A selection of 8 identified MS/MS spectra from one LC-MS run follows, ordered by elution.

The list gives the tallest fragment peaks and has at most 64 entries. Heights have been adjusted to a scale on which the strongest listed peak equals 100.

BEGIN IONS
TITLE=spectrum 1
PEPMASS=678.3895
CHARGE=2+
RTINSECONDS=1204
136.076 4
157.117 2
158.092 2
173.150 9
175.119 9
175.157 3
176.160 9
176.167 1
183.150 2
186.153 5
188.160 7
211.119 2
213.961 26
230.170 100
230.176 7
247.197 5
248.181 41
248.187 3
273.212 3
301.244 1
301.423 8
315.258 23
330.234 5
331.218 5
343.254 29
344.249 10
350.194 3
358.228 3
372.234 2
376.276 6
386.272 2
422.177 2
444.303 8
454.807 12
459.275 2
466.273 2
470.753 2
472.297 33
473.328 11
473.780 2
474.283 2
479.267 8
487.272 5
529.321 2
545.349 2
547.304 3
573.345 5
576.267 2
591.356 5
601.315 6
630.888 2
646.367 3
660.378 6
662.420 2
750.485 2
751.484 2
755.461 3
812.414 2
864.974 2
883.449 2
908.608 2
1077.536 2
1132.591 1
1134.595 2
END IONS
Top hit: (+229.16)-QENPNAPK(+229.16)
Match probability: 90%
Matched intensity: 30% | Bond coverage: 6 of 7 | Taxon: Mus musculus | Precursor neutral mass: 1354.764 Da
Ions assigned:
230.170,intact tag
330.234,a1
358.228,b1
376.276,y1
459.275,a2
473.328,y2
487.272,b2
601.315,b3
755.461,y5
812.414,b5
883.449,b6

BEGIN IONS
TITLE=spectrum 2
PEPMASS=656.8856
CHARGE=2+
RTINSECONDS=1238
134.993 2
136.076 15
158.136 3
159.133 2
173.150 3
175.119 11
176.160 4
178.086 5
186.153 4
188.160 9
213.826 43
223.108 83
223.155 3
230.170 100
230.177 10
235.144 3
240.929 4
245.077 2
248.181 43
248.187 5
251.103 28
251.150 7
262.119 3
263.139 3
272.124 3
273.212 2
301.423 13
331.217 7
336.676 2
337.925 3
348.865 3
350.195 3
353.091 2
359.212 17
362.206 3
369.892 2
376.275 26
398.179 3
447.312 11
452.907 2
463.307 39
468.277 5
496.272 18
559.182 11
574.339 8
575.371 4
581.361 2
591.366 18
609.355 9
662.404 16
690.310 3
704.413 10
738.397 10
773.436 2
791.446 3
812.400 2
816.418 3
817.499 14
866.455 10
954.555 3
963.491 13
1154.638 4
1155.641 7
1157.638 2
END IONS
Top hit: (+229.16)-EHLEQAK(+229.16)
Match probability: 99%
Matched intensity: 35% | Bond coverage: 6 of 6 | Taxon: Mus musculus | Precursor neutral mass: 1311.757 Da
Ions assigned:
230.170,intact tag
331.217,a1
359.212,b1
376.275,y1
447.312,y2
468.277,a2
496.272,b2
575.371,y3
581.361,a3
609.355,b3
704.413,y4
738.397,b4
817.499,y5
866.455,b5
954.555,y6

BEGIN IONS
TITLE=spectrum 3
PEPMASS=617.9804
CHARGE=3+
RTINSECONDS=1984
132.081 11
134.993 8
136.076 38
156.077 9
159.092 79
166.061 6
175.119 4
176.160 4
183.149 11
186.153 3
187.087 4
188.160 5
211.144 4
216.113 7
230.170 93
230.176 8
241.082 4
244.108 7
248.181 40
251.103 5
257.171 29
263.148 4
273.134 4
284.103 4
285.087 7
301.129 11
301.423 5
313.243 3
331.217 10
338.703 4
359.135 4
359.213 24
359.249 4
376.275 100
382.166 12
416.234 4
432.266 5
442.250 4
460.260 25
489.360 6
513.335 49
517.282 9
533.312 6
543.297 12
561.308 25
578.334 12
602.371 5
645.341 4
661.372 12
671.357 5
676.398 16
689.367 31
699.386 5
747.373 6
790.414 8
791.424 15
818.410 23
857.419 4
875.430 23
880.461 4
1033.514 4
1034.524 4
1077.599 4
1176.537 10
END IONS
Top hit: (+229.16)-ETTQEGWDYHK(+229.16)
Match probability: 99%
Matched intensity: 76% | Bond coverage: 10 of 10 | Taxon: Mus musculus | Precursor neutral mass: 1850.919 Da
Ions assigned:
136.076,imm Y
159.092,imm W
216.113,internal GW-CO
230.170,intact tag
244.108,internal GW
257.171,y2++
273.134,internal YH-CO
301.129,internal YH
331.217,a1
338.703,y3++
359.135,internal GWD
359.213,b1
359.249,y1-NH3
376.275,y1
432.266,a2
442.250,b2-H2O
460.260,b2
513.335,y2
533.312,a3
543.297,b3-H2O
561.308,b3
661.372,a4
671.357,b4-H2O
676.398,y3
689.367,b4
790.414,a5
791.424,y4
818.410,b5
857.419,b6-H2O
875.430,b6
1034.524,y6
1176.537,b8

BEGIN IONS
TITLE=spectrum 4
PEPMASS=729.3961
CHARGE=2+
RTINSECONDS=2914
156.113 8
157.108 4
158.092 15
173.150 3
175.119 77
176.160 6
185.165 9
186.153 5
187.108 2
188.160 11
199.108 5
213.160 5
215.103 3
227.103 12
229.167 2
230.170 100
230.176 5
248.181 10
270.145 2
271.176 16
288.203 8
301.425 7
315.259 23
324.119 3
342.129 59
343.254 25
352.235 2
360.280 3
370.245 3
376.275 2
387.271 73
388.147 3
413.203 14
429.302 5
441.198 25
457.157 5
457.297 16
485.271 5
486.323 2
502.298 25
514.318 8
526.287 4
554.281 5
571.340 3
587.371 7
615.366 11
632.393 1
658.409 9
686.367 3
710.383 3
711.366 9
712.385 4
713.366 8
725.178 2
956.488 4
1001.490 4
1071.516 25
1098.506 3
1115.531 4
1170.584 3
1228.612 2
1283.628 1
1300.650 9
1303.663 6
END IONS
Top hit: (+229.16)-LNGTDPEDVIR
Match probability: 99%
Matched intensity: 84% | Bond coverage: 8 of 10 | Precursor neutral mass: 1456.778 Da
Ions assigned:
157.108,y1-H2O
158.092,y1-NH3
175.119,y1
185.165,internal VI-CO
187.108,internal DV-CO
199.108,internal PE-CO
213.160,internal VI
215.103,internal DV
227.103,internal PE
230.170,intact tag
271.176,y2-NH3
288.203,y2
315.259,a1
324.119,internal DPE-H2O
342.129,internal DPE
343.254,b1
370.245,y3-NH3
387.271,y3
388.147,internal NGTD
429.302,a2
441.198,internal PEDV
457.157,internal DPED
457.297,b2
485.271,y4-NH3
486.323,a3
502.298,y4
514.318,b3
554.281,internal PEDVI
587.371,a4
615.366,b4
710.383,y6-H2O
711.366,y6-NH3
712.385,b5-H2O
713.366,b5-NH3
956.488,b7
1001.490,y9
1071.516,b8
1098.506,y10-NH3
1115.531,y10
1170.584,b9

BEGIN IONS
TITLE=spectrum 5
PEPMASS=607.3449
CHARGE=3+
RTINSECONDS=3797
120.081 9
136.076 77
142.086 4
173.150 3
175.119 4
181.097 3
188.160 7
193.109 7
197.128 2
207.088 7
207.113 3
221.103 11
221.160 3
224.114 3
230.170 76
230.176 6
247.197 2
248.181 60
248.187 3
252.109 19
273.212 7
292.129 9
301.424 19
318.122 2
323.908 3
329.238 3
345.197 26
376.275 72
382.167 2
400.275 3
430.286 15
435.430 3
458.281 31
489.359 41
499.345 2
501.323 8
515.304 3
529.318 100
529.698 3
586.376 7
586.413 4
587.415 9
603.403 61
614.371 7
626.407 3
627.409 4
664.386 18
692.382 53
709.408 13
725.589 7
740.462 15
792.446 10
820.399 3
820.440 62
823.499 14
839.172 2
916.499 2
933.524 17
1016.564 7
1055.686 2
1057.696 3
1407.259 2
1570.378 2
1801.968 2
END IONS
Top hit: (+229.16)-DIAYQLM(+15.99)HNIK(+229.16)
Match probability: 99%
Matched intensity: 75% | Bond coverage: 10 of 10 | Precursor neutral mass: 1819.013 Da
Ions assigned:
136.076,imm Y
224.114,internal HN-CO
230.170,intact tag
252.109,internal HN
292.129,internal YQ
345.197,b1
376.275,y1
430.286,a2
458.281,b2
489.359,y2
501.323,a3
529.318,b3
586.376,y3-NH3
603.403,y3
664.386,a4
692.382,b4
740.462,y4
792.446,a5
820.440,b5
823.499,y5-CH4SO
916.499,b6-NH3
933.524,b6
1016.564,b7-CH4SO

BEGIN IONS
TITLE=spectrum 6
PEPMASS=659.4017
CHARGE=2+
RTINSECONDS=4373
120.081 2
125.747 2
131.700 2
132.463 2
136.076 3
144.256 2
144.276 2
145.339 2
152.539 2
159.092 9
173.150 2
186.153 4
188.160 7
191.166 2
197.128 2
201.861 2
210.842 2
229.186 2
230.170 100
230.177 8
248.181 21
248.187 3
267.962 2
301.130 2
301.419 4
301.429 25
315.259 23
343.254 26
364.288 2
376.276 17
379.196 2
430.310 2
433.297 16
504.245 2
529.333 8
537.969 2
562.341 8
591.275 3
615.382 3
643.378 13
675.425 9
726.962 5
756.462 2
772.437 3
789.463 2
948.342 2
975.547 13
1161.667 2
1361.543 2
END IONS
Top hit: (+229.16)-IWNLEGK(+229.16)
Match probability: 99%
Matched intensity: 66% | Bond coverage: 6 of 6 | Taxon: Mus musculus | Precursor neutral mass: 1316.789 Da
Ions assigned:
159.092,imm W
230.170,intact tag
315.259,a1
343.254,b1
376.276,y1
433.297,y2
529.333,b2
562.341,y3
615.382,a3
643.378,b3
675.425,y4
756.462,b4
772.437,y5-NH3
789.463,y5
975.547,y6

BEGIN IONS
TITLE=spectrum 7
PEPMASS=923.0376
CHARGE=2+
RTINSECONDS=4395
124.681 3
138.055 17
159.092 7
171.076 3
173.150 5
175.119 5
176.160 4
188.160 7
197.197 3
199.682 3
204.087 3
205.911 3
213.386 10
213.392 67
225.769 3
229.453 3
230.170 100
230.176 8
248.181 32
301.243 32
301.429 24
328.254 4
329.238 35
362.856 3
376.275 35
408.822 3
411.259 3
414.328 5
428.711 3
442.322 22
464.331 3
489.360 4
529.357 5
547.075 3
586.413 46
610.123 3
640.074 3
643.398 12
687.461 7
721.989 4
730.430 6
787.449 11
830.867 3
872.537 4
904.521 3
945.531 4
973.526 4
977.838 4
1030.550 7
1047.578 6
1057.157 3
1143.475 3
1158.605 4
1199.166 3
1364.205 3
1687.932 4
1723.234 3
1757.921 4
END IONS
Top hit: (+229.16)-VLSNSGWGQTPIK(+229.16)
Match probability: 99%
Matched intensity: 56% | Bond coverage: 12 of 12 | Taxon: Mus musculus | Precursor neutral mass: 1844.061 Da
Ions assigned:
159.092,imm W
230.170,intact tag
301.243,a1
329.238,b1
376.275,y1
414.328,a2
442.322,b2
489.360,y2
529.357,b3
586.413,y3
643.398,b4
687.461,y4
730.430,b5
787.449,b6
872.537,y6
945.531,a7
973.526,b7
1030.550,b8
1158.605,b9

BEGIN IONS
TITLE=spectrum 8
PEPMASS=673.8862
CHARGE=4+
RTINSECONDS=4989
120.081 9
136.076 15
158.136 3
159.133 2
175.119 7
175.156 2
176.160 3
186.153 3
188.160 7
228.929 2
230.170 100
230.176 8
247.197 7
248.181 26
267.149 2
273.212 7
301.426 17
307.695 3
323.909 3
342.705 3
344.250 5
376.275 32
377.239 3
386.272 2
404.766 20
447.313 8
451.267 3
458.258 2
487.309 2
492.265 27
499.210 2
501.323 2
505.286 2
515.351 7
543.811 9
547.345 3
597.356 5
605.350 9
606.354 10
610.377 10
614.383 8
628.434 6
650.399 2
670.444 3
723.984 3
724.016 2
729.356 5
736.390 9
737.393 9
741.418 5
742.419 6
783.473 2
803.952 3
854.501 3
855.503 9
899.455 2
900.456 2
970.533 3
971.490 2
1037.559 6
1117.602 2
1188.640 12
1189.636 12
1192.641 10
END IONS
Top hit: (+229.16)-RLDFFEK(+229.16)PDYDYLRK(+229.16)
Match probability: 90%
Matched intensity: 43% | Bond coverage: 6 of 14 | Precursor neutral mass: 2691.516 Da
Ions assigned:
120.081,imm F
136.076,imm Y
230.170,intact tag
307.695,b3++
376.275,y1
386.272,b1
404.766,y4++
515.351,y2-NH3
543.811,y6++
597.356,b3-NH3
614.383,b3
628.434,y3-NH3
803.952,b9++
1037.559,b6

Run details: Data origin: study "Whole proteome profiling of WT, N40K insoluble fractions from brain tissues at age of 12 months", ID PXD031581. Sampled organism(s): Mus musculus. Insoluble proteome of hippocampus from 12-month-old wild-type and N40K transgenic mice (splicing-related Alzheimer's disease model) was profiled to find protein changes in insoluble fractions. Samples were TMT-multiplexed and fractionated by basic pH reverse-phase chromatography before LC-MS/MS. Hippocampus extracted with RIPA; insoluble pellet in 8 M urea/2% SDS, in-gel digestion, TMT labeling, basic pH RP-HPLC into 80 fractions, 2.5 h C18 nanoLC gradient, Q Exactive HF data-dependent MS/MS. Digestion was done with trypsin. Acquisition: HCD on Q Exactive HF.